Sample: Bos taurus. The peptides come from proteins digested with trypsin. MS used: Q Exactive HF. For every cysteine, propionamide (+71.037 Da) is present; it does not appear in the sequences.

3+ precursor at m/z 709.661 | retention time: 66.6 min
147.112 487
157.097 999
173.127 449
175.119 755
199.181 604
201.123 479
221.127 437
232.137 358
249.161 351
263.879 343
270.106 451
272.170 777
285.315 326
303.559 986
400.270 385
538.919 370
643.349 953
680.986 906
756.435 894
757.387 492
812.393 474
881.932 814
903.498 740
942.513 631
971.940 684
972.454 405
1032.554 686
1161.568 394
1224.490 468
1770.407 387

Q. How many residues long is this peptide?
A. Its length is 18 residues.

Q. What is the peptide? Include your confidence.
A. SPGDFSNFDQEFLNEKPR - 99%

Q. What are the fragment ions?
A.
157.097: a2
643.349: y5
756.435: y6
272.170: y2
175.119: y1
903.498: y7
1032.554: y8
971.940: y16++
812.393: y13++
1224.490: b11
270.106: int(PGD)
400.270: y3

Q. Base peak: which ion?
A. It is a2 at m/z 157.097: the first 2 residues (SP), charge 1+, minus CO.